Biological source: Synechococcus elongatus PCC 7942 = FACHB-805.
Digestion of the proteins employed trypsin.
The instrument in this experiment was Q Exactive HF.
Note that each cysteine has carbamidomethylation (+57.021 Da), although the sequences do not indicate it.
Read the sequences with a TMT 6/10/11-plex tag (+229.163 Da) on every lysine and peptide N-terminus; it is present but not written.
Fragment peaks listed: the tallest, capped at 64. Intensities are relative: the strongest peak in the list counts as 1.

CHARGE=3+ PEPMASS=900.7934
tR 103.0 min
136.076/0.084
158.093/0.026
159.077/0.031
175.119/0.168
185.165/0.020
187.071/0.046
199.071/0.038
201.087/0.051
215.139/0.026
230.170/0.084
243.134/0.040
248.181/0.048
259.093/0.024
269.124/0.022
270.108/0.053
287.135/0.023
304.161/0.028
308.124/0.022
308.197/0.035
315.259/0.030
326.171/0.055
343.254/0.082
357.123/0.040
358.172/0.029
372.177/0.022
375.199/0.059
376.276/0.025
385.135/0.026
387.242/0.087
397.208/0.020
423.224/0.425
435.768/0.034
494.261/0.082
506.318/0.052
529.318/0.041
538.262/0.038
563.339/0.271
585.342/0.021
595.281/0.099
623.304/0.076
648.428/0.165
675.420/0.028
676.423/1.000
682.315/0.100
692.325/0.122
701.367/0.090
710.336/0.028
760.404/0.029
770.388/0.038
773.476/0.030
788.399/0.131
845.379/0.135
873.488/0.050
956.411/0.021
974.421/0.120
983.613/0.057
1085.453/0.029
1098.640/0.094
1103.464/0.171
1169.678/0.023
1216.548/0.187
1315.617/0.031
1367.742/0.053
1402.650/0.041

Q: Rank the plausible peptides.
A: LYGLPPLDAESVIEEYSGYAER
Probability correct: 0.99
Lower-ranked matches: none

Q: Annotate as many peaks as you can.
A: 136.076 = Imm-Y; 158.093 = y1-NH3+; 159.077 = int(DA-CO); 175.119 = y1+; 187.071 = int(DA); 201.087 = int(AE); 215.139 = int(IE-CO); 230.170 = intact tag; 243.134 = int(IE); 259.093 = int(EE); 287.135 = y2-NH3+; 304.161 = y2+; 308.124 = int(YSG); 308.197 = int(LPP); 315.259 = a1+; 326.171 = int(PLD); 343.254 = b1+; 358.172 = y3-NH3+; 372.177 = int(IEE); 375.199 = y3+; 397.208 = int(PLDA); 423.224 = int(PPLD); 494.261 = int(PPLDA); 506.318 = b2+; 538.262 = y4+; 563.339 = b3+; 595.281 = y5+; 623.304 = int(PPLDAE); 648.428 = a4+; 676.423 = b4+; 682.315 = y6+; 773.476 = b5+; 845.379 = y7+; 956.411 = y8-H2O+; 974.421 = y8+; 983.613 = b7+; 1085.453 = y9-H2O+; 1098.640 = b8+; 1103.464 = y9+; 1169.678 = b9+; 1216.548 = y10+; 1315.617 = y11+; 1367.742 = b11-H2O+; 1402.650 = y12+

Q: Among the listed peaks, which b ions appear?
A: b1, b2, b3, b4, b5, b7, b8 and b9.